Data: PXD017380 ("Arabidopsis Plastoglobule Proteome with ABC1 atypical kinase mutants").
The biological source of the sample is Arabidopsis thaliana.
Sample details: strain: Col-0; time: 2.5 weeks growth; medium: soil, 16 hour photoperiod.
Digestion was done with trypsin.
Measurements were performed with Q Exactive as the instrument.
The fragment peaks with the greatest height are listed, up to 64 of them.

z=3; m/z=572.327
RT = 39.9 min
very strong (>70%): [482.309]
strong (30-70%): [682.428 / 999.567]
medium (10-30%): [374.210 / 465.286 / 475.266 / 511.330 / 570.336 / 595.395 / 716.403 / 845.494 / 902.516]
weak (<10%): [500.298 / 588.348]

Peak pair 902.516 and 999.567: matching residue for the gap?
The distance between the peaks is 97.051, which fits the residue mass of proline (P), 97.053.

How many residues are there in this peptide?
It has 15 residues.

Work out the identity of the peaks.
| m/z | ion |
|---|---|
| 374.21 | b3+ |
| 465.29 | y4-NH3+ |
| 475.27 | b4+ |
| 482.31 | y4+ |
| 570.34 | b5-H2O+ |
| 588.35 | b5+ |
| 595.40 | y5+ |
| 682.43 | y6+ |
| 716.40 | b6+ |
| 845.49 | y7+ |
| 902.52 | y8+ |
| 999.57 | y9+ |

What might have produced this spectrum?
M(ox)IITLQPGYSIPPLR
Estimated probability: 99%
Close rivals: none in contention

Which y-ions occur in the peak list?
y4, y5, y6, y7, y8 and y9.

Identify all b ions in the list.
b3, b4, b5 and b6.